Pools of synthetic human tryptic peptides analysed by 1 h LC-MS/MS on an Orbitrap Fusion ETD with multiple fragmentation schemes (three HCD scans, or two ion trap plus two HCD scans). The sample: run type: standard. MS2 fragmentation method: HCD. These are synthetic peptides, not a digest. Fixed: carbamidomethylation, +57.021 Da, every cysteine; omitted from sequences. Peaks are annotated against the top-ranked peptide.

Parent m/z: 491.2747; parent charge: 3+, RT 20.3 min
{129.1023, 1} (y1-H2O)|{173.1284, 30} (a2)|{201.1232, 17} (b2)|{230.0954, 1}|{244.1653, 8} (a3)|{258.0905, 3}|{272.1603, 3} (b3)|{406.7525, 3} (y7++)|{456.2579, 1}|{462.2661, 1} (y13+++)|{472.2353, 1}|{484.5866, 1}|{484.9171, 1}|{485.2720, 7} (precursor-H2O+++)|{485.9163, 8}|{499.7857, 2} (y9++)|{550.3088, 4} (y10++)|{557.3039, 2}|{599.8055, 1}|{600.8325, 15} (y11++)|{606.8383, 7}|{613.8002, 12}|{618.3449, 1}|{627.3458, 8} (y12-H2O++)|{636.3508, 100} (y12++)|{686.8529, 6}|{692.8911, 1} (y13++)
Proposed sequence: SLATTADVKTSHLK [0.90]
Elemental formula: C63H110N18O22
Error: -1.3 ppm
Cleavages seen: 6 of 13
Stretches of unproven order: A6-D7, V8-K14